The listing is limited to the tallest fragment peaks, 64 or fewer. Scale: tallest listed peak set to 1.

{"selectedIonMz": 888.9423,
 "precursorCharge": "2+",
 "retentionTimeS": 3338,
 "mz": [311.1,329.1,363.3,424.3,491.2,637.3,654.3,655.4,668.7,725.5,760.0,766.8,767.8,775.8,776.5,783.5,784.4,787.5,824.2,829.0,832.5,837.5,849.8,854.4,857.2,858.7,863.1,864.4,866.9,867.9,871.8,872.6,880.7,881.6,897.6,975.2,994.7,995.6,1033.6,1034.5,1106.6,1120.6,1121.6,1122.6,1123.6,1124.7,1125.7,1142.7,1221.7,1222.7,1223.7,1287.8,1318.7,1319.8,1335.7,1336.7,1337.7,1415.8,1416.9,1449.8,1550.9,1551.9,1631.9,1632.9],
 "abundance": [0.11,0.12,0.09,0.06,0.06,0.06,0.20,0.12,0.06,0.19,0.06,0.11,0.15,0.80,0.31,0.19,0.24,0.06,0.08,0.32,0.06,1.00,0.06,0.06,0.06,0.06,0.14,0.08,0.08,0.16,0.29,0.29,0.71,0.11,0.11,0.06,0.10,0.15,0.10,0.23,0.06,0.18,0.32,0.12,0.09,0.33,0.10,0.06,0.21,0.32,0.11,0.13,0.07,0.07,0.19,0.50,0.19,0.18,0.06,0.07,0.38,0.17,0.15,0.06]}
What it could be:
* (+57.02)-GITINTSHIEYQTDK (toss-up)
Precursor neutral mass: 1775.870 Da
Explained peaks: 311.1 b3-H2O | 363.3 y3 | 424.3 b4-H2O | 491.2 y4 | 637.3 y5-NH3 | 654.3 y5 | 668.7 y11^2 | 775.8 y13^2 | 783.5 y6 | 881.6 b8 | 994.7 b9 | 1033.6 y8 | 1106.6 b10-NH3 | 1120.6 y9 | 1221.7 y10 | 1318.7 y11-NH3 | 1319.8 y11-NH3 isotope | 1335.7 y11

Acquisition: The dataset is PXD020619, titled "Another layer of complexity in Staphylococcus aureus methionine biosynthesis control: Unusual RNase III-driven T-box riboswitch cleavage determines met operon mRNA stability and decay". Derived from Staphylococcus aureus subsp. aureus str. Newman. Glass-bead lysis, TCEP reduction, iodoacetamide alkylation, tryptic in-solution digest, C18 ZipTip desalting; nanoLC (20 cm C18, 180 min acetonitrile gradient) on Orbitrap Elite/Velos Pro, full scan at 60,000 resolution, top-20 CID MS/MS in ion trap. Experimental condition: strain: Newman; material: cells; medium: chemically defined medium without methionine; treatment: methionine addition after methionine deprivation; dose: 10 mM methionine; time: 240 min after methionine addition; method: Orbitrap Elite, label-free. Proteolytic enzyme: trypsin. Precursors were fragmented using CID. Fragment tolerance: 0.5 m/z.